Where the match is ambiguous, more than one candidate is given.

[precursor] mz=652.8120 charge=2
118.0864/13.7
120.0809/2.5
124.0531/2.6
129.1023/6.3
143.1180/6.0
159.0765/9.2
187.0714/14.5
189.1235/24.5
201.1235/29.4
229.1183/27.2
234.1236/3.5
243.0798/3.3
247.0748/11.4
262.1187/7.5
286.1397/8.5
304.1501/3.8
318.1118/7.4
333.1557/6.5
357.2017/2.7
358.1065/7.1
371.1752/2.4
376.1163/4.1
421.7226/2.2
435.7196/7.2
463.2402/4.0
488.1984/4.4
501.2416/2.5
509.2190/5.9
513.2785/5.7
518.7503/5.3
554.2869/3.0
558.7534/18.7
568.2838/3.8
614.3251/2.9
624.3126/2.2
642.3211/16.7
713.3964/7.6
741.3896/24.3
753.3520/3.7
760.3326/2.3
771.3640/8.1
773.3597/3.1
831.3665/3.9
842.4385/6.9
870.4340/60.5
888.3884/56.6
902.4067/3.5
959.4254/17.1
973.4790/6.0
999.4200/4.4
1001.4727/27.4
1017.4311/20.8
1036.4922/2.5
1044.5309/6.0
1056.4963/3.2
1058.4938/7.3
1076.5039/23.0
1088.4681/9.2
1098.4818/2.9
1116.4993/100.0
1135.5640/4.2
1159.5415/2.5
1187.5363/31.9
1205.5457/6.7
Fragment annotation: 118.0864 y1 +V, 189.1235 y2 +A, 304.1501 y3 +D, 1076.5039 y10, 1205.5457 y11 +E, 229.1183 b2 +VE, 286.1397 b3 +G, 513.2785 b5 +AR, 642.3211 b6 +E, 741.3896 b7 +V, 870.4340 b8 +E, 435.7196 b8++, 1001.4727 b9 +M, 501.2416 b9++, 1116.4993 b10 +D, 558.7534 b10++, 1187.5363 b11 +A, 1058.4938 y10-H2O, 624.3126 b6-H2O, 1098.4818 b10-H2O, 201.1235 a2, 614.3251 a6, 713.3964 a7, 842.4385 a8, 973.4790 a9, 1159.5415 a11, 159.0765 internal-EG-CO, 187.0714 internal-EG, 247.0748 internal-MD, 318.1118 internal-MDA, 358.1065 internal-EMD-H2O, 376.1163 internal-EMD
Matches:
* VEGAREVEMDAV	99%
Elemental formula: C53H89N15O21S
Calculated mass: 1303.6078 Da
Mass error: +1.2 ppm
Share of listed intensity explained: 70%
Bonds covered: 10 of 11
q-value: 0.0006
Taxon: Homo sapiens
Observed mass: 1303.609 Da
Order taken from the database: A4-R5

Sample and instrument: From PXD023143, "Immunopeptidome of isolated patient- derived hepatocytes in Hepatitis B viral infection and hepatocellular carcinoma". Species sampled: Homo sapiens. Sample details: extract: HLA-I bound peptides (immunoprecipitation). The spectra come from peptides that were not subjected to protease digestion. MS/MS on Orbitrap Fusion Lumos, fragmentation by HCD.